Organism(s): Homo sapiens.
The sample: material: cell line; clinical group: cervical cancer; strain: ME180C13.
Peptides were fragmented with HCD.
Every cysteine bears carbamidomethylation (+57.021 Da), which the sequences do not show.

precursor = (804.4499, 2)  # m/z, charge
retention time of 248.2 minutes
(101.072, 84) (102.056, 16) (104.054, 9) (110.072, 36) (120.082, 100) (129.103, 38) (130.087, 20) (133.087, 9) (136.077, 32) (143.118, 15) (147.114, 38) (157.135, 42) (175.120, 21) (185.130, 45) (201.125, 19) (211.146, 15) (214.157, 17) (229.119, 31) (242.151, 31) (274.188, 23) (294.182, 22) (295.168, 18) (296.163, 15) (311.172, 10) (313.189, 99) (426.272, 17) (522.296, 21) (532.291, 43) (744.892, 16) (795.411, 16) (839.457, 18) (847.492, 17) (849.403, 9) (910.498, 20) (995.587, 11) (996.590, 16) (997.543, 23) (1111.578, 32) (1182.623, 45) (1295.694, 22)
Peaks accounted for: 147.114 [y1] | 294.182 [y2] | 522.296 [y4] | 839.457 [y7] | 910.498 [y8] | 997.543 [y9] | 1111.578 [y10] | 1182.623 [y11] | 1295.694 [y12] | 185.130 [b2] | 313.189 [b3] | 426.272 [b4] | 129.103 [y1-H2O] | 130.087 [y1-NH3] | 296.163 [b3-NH3] | 157.135 [a2] | 201.125 [DL-CO internal] | 214.157 [LQ-CO internal] | 229.119 [DL internal] | 242.151 [LQ internal] | 101.072 [immonium Q] | 120.082 [immonium F]
Best hit: ALQLANSAFAVDLFK
Confidence in the match: near certain
Formula: C75H118N18O21; Theoretical neutral mass: 1606.8719 Da; Mass error: +8.3 ppm; Intensity explained: 71%; Backbone bonds with an ion: 10 of 14; Protein: Serpin B5 (SERPINB5, P36952); Organism: Homo sapiens; Measured neutral mass: 1606.885 Da